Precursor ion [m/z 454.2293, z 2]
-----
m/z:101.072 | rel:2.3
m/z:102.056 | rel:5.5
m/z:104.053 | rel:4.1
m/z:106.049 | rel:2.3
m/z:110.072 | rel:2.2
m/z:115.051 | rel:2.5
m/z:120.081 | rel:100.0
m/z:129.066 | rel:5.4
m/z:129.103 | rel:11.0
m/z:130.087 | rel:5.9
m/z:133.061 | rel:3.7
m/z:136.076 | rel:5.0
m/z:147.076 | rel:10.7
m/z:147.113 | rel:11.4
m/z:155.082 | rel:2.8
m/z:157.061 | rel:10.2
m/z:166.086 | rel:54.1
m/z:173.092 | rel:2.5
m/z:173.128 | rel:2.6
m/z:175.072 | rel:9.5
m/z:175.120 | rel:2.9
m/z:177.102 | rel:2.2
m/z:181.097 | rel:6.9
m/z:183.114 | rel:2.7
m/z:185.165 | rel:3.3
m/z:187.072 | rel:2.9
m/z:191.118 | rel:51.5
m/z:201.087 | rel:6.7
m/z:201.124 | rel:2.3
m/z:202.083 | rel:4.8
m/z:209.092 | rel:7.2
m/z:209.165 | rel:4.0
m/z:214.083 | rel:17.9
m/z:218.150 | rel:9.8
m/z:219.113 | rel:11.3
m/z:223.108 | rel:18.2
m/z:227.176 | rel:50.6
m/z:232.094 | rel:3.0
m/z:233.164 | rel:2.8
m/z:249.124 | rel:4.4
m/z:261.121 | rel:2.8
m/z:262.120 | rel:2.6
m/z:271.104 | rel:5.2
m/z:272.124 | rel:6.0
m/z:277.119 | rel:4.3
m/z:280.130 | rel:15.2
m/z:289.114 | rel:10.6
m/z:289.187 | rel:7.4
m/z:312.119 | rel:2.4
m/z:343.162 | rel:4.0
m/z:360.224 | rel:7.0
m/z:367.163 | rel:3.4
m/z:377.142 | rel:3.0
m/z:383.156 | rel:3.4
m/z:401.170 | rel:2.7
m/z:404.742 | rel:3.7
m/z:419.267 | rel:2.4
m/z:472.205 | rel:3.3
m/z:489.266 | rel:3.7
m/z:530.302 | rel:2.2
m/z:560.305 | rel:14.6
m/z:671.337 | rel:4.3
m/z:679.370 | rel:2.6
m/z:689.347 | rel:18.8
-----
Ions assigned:
mz,ion
147.113,y1 +K
218.150,y2 +A
289.187,y3 +A
360.224,y4 +A
489.266,y5 +E
560.305,y6 +A
689.347,y7 +E
219.113,b2 +AF
129.103,y1-H2O
130.087,y1-NH3
201.124,y2-NH3
671.337,y7-H2O
191.118,a2
173.092,internal EA-CO
201.087,internal EA
249.124,internal FE-CO
272.124,internal AEA
277.119,internal FE
343.162,internal AEAA
401.170,internal EAEA
102.056,E immonium
120.081,F immonium
Candidate sequences:
1) AFEAEAAAK, 99%
Theoretical neutral mass: 906.4447 Da
Precursor mass error: -0.7 ppm
Share of listed intensity explained: 49%
Cleavages seen: 7 of 8
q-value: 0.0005

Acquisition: Digest: trypsin. Fragmentation by HCD; spectra measured on Q Exactive HF.